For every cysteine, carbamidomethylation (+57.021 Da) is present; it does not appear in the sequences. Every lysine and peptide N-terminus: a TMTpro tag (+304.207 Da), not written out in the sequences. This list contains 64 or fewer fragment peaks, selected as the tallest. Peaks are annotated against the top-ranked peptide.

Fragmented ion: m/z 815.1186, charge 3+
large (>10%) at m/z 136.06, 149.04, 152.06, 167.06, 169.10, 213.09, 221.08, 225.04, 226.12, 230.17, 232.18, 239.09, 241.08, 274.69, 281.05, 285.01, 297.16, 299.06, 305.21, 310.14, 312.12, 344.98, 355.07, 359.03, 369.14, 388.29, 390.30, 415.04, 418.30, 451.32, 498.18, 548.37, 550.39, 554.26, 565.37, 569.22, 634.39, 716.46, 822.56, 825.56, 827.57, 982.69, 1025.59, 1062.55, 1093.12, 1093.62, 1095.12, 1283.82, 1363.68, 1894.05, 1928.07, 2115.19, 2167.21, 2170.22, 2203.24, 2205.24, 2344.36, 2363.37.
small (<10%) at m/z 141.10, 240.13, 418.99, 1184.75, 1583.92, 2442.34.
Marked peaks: y1 at 451.32; y2 at 550.39; y3 at 982.69; y5 at 1184.75; y6 at 1283.82; y9 at 1583.92; b1 at 418.30; b2 at 565.37; y12-98 at 1928.07; b3-98 at 634.39; b7-98 at 1062.55; b10-98 at 1363.68; a1 at 390.30; tag ion at 305.21
Matches:
- LFS[Phospho]QGQDVSDKVK: secure, 99%
PTMs: phosphorylation on S3 | Elemental formula: C87[13C]21H179N20[15N]6O34P | Monoisotopic mass: 2442.3341 Da | Intensity explained: 23% | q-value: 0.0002 | Protein: Afadin (Afdn, Q9QZQ1) | Residues: 1793-1805 | Order not shown by the fragments: S3-Q4, G5-D7, S9-D10

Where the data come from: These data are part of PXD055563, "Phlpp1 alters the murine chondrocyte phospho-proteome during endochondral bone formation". Origin (species): Mus musculus. Sample conditions: material: chondrocytes; extract: phosphopeptide enriched (Fe-NTA); fraction: 06. Proteolytic enzyme: trypsin. Acquisition was done on Orbitrap Fusion Lumos.